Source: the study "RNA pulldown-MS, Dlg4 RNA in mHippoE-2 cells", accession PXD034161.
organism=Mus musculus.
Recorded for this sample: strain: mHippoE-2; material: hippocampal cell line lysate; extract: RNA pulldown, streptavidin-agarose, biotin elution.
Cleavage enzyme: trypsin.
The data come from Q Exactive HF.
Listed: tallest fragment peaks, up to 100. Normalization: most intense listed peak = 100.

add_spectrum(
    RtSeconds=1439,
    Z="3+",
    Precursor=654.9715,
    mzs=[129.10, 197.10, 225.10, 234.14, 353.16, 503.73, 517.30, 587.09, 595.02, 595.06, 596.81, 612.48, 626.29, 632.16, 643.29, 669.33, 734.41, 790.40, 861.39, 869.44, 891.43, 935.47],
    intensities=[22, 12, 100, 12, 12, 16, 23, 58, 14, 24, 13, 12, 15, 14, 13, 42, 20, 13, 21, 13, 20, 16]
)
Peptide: SHQSDSEKENSVNSVTSK [90%]
Molecular formula: C77H127N25O35 | Monoisotopic mass: 1961.8926 Da | Error: +0.0 ppm | Backbone bonds with an ion: 6 of 17 | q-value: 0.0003 | Species: Mus musculus | Measured neutral mass: 1961.893 Da | Residues the ladder does not order: S1-H2, S4-E7, K8-E9, N10-S11, V12-T16, S17-K18
Peak annotations:
129.10: y1-H2O+
197.10: a2+
225.10: b2+
234.14: y2+
353.16: b3+
596.81: y11++
734.41: y7+
861.39: y16-NH3++
935.47: y9+